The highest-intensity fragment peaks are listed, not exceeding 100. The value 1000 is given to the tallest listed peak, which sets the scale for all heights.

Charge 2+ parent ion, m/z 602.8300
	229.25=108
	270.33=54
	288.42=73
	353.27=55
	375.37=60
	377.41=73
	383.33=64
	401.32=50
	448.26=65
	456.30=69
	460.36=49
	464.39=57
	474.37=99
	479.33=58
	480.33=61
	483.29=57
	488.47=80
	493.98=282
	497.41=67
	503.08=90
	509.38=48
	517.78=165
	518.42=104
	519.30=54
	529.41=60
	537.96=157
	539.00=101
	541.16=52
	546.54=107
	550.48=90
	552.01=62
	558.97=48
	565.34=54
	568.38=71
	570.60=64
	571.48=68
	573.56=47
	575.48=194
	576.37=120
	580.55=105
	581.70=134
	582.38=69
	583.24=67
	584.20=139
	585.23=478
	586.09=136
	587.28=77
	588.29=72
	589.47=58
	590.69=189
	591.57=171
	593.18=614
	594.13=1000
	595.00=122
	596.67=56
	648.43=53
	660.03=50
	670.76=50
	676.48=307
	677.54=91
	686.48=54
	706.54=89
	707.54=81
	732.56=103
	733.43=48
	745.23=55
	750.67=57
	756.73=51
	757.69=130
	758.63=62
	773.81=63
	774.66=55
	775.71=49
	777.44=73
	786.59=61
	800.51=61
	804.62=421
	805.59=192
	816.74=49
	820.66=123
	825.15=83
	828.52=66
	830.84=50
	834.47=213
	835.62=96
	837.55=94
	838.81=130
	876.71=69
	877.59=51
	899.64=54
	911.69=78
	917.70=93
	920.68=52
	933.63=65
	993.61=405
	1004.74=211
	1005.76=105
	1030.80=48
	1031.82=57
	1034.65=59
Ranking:
#1 ISSLQTDTALR, probability 99%
Modifications: none; Elemental formula: C50H89N15O19; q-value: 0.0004; Protein's organism: Selaginella moellendorffii; Order not shown by the fragments: S3-L4, T8-L10
Annotation: 383.33 -> b4-H2O, 401.32 -> b4, 460.36 -> y4, 503.08 -> y9 2+, 529.41 -> b5, 546.54 -> y10 2+, 575.48 -> y5, 594.13 -> parent-H2O 2+, 676.48 -> y6, 677.54 -> y6 iso1, 786.59 -> y7-H2O, 804.62 -> y7, 805.59 -> y7 iso1, 828.52 -> b8-H2O, 917.70 -> y8 or b9, 1004.74 -> y9, 1005.76 -> y9 iso1, 1030.80 -> b10

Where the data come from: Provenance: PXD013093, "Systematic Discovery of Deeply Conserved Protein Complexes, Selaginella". Organism(s): Selaginella moellendorffii. Conditions of this sample: run type: fraction series; material: green tissue; extract: native protein extract, size exclusion chromatography; fraction: SEC fraction 05. Enzyme used for proteolysis: trypsin. The peptides were measured on Orbitrap Fusion Lumos. Fragment tolerance: 0.5 m/z.